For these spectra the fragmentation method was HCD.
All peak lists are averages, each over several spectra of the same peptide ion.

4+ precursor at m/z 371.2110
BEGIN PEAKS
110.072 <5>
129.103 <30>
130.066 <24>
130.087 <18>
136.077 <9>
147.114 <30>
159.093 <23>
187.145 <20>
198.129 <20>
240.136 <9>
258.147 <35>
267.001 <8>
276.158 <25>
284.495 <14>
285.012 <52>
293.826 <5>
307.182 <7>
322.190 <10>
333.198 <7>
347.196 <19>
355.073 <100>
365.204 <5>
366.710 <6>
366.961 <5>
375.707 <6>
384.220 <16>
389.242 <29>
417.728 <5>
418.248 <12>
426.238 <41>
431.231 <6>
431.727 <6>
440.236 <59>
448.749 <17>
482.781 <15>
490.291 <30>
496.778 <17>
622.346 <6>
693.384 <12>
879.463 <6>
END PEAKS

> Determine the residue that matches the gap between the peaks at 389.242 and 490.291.
They sit 101.049 apart, and that matches threonine (T) (residue mass 101.048).

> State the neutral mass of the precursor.
It is 1480.815 Da, since (m/z − 1.00728) × 4 gives that value.

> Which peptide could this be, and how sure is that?
AKRHEAWITLEK
How sure: high, 99%

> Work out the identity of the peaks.
440.236 b7²⁺
258.147 y2-H2O
147.114 y1
490.291 y4
129.103 y1-H2O
389.242 y3
276.158 y2
159.093 Imm-W
347.196 b6²⁺
130.087 y1-NH3
496.778 b8²⁺
693.384 b6
366.710 precursor-H2O⁴⁺
879.463 b7
622.346 b5
431.727 b7-NH3²⁺
431.231 b7-H2O²⁺
365.204 b9³⁺
366.961 precursor-H2O⁴⁺+i
293.826 b7³⁺
110.072 Imm-H

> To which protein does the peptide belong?
Small ribosomal subunit protein bS1 (rpsA, P0AG67), residues 89 to 100.

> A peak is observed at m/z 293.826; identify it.
At m/z 293.826: b7³⁺, corresponding to the first 7 residues (AKRHEAW), charge 3+.

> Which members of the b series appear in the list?
b5, b6, b7, b8 and b9.